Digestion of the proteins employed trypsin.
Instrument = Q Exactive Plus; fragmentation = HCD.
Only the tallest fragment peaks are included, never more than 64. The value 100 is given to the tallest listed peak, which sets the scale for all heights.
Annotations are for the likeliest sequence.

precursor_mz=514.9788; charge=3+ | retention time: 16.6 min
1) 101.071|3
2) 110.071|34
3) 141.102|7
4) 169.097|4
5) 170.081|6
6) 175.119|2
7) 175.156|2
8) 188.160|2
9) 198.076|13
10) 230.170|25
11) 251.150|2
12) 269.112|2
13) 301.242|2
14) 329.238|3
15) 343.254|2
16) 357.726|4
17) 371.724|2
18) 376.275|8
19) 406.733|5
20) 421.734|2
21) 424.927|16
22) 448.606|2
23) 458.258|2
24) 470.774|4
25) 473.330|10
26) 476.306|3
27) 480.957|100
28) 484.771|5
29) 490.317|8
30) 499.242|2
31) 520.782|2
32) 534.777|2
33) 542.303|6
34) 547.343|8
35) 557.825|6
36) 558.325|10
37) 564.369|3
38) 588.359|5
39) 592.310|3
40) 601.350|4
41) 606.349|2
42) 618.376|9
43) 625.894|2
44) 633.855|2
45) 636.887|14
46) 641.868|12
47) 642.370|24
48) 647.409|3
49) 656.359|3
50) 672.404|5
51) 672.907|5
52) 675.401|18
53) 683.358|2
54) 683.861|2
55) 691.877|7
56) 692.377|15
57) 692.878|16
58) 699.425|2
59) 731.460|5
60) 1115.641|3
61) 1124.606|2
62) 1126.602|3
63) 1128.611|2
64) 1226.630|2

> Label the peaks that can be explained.
376.275  y1 +K[+229.1629]
490.317  y2 +N
618.376  y3 +Q
731.460  y4 +L
329.238  b1 +[+229.1629]-V
476.306  b2 +F
547.343  b3 +A
675.401  b4 +Q
406.733  b5^2 +H
601.350  y3-17
301.242  a1
647.409  a4
101.071  Imm-Q
110.071  Imm-H
230.170  cleaved tag

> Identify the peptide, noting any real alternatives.
[+229.1629]-VFAQHLQNK[+229.1629], probability 99%